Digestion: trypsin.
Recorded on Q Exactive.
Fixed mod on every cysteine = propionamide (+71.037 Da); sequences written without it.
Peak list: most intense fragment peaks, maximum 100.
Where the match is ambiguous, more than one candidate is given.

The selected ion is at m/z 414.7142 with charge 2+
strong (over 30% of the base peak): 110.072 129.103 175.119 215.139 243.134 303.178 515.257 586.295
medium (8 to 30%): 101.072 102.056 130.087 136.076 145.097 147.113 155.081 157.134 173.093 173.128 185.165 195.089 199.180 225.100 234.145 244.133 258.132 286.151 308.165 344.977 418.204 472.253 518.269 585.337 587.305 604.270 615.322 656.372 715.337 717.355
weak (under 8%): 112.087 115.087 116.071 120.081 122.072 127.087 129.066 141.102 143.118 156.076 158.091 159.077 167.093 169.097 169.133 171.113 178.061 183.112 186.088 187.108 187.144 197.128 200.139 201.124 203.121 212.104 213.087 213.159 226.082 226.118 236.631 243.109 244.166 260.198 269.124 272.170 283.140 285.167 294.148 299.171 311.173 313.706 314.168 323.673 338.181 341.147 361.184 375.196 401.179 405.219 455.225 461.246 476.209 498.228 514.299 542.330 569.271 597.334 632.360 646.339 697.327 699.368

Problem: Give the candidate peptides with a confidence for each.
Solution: LEAPDQR, almost certain, 99%

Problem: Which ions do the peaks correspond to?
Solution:
m/z 101.072: imm. Q
m/z 102.056: imm. E
m/z 112.087: imm. R-NH3
m/z 158.091: y1-NH3
m/z 175.119: y1
m/z 215.139: a2
m/z 243.134: b2
m/z 258.132: y4++
m/z 285.167: y2-H2O
m/z 286.151: y2-NH3
m/z 303.178: y2
m/z 314.168: b3
m/z 341.147: int(PDQ)
m/z 401.179: y3-NH3
m/z 418.204: y3
m/z 498.228: y4-NH3
m/z 515.257: y4
m/z 569.271: y5-NH3
m/z 586.295: y5
m/z 697.327: y6-H2O
m/z 715.337: y6

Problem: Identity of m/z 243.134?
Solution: The ion at m/z 243.134 is b2, corresponding to the first 2 residues (LE), charge 1+.